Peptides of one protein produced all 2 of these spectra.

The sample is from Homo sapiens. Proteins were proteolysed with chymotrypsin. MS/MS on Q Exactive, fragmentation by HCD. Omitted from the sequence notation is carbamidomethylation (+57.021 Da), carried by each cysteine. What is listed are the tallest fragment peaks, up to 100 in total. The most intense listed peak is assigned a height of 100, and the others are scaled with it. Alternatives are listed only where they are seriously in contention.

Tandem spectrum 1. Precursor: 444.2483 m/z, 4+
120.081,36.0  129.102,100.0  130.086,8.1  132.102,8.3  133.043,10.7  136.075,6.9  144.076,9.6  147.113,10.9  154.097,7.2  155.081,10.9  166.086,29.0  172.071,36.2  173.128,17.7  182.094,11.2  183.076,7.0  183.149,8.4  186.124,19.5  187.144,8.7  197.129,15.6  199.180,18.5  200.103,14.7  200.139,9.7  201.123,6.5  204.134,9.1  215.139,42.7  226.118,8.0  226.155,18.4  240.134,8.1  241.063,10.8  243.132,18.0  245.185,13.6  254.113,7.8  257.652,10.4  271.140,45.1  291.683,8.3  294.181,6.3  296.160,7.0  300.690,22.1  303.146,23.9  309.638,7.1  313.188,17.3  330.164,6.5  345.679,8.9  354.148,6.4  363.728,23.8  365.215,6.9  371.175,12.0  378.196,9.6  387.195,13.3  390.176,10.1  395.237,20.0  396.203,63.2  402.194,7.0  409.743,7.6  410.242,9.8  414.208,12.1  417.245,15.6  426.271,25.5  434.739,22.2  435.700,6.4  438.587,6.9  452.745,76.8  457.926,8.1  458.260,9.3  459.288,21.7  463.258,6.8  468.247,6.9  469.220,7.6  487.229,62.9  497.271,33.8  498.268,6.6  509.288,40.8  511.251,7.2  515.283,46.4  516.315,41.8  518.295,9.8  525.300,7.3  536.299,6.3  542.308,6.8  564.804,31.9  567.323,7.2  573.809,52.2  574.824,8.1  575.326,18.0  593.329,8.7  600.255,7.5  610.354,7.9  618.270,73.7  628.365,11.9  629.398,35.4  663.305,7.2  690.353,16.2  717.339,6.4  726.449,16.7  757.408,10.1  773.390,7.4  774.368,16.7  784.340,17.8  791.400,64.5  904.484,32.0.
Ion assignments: y1-H2O 129.10, y8++ 452.75, y7 791.40, y7++ 396.20, internal DRQS 487.23, y10++ 573.81, b5 515.28, y9++ 509.29, b5-H2O 497.27, y8 904.48, y10-H2O++ 564.80, b2 186.12, y5 575.33, y7-NH3 774.37, y6 690.35, y7-H2O++ 387.20, b6 628.37, y1 147.11, b7 757.41, internal KIDT 458.26, y2 204.13, y6++ 345.68, y1-NH3 130.09, b6-H2O 610.35, y7-H2O 773.39, y4-NH3 402.19, internal IDT 330.16
Sequence: GKIDTIEIITDRQSGK
Reliability: secure, 99%

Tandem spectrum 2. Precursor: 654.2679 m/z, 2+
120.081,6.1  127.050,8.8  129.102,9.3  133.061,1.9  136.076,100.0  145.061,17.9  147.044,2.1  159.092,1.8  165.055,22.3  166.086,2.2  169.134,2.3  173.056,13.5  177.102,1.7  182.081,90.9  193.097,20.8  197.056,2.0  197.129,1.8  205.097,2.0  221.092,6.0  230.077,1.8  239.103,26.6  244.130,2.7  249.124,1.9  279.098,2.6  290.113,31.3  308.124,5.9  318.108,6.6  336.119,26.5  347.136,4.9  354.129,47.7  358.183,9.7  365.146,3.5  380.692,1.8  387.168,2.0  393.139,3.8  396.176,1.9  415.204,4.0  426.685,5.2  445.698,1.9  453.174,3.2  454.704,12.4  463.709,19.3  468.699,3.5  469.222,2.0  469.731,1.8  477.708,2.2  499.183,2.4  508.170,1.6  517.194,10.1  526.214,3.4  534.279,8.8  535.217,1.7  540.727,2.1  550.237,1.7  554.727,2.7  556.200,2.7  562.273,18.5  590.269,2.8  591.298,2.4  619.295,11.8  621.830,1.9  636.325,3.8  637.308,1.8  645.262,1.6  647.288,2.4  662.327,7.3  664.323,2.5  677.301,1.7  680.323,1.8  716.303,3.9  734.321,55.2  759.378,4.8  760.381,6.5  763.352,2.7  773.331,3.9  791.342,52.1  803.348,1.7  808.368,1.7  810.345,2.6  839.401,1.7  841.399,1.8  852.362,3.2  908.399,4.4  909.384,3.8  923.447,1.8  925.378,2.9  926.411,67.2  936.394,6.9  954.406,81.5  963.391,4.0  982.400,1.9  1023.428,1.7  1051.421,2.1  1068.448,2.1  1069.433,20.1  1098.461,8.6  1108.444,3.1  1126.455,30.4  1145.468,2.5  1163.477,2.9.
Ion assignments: Y immonium 136.08, y1 182.08, b10 954.41, a10 926.41, b8 734.32, b9 791.34, y3 354.13, b12 1126.46, y2 239.10, y3-H2O 336.12, b11 1069.43, b6 562.27, b2 145.06, internal GD 173.06, b7 619.30, y4 517.19, b4 358.18, b2-H2O 127.05, a6 534.28, a12 1098.46, b10-H2O 936.39, F immonium 120.08, y2-H2O 221.09, b5 415.20, b9-H2O 773.33, internal GDGY 393.14, b10-H2O++ 468.70, b11-H2O++ 526.21, b12-H2O 1108.44, y11 1163.48, a9 763.35, b12-H2O++ 554.73, internal YN[Deamidated] 279.10, y11-H2O 1145.47, y4-H2O 499.18, a7 591.30, b10++ 477.71, b11-H2O 1051.42, b9-H2O++ 387.17, internal GF 205.10, b9++ 396.18, internal GDG 230.08, internal GF-CO 177.10, b11++ 535.22, prec-H2O++ 645.26
Sequence: GSGRGFGDGYN[Deamidated]GY
Reliability: secure, 99%

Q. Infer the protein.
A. Heterogeneous nuclear ribonucleoproteins A2/B1 (HNRNPA2B1, P22626).

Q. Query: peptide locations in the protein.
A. GKIDTIEIITDRQSGK (136-151), GSGRGFGDGYNGY (235-247).

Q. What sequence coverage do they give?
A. Residues covered: 29; residues in the protein: 353; coverage: 8%.